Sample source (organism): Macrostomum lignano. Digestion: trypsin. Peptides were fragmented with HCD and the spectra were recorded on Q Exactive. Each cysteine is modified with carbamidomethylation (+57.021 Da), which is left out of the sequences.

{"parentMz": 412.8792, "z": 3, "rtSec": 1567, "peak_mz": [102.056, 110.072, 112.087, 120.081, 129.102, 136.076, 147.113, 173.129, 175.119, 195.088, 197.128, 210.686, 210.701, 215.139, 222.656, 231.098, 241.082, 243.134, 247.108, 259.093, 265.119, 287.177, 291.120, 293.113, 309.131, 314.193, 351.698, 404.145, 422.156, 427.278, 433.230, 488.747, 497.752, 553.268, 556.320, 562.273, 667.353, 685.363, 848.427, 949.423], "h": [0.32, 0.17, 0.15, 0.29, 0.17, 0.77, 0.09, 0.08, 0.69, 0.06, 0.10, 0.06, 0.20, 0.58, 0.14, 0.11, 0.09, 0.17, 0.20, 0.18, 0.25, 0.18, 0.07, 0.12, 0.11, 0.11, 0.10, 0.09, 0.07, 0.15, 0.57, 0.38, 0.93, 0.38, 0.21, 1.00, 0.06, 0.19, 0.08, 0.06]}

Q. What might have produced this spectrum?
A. LEEYEEIRR
Est. probability: 0.99

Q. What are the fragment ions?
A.
562.273,y(8)^2+
497.752,y(7)^2+
136.076,Imm-Y
175.119,y(1)
215.139,a(2)
433.230,y(6)^2+
553.268,y(8)-H2O^2+
488.747,y(7)-H2O^2+
102.056,Imm-E
265.119,int(EY-CO)
556.320,y(4)-NH3
685.363,y(5)-NH3
259.093,int(EE)
287.177,y(4)^2+
243.134,b(2)
112.087,Imm-R-NH3
427.278,y(3)-NH3
222.656,y(3)^2+
293.113,int(EY)
231.098,int(EE-CO)
314.193,y(2)-NH3
351.698,y(5)^2+
404.145,int(EEY-H2O)
241.082,int(EE-H2O)
848.427,y(6)-NH3
422.156,int(EEY)

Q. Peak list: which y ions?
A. y1, y3, y4, y5, y6, y7 and y8.

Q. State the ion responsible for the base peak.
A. The annotation at m/z 562.273 is y(8)^2+, which stands for the last 8 residues (EEYEEIRR), charge 2+.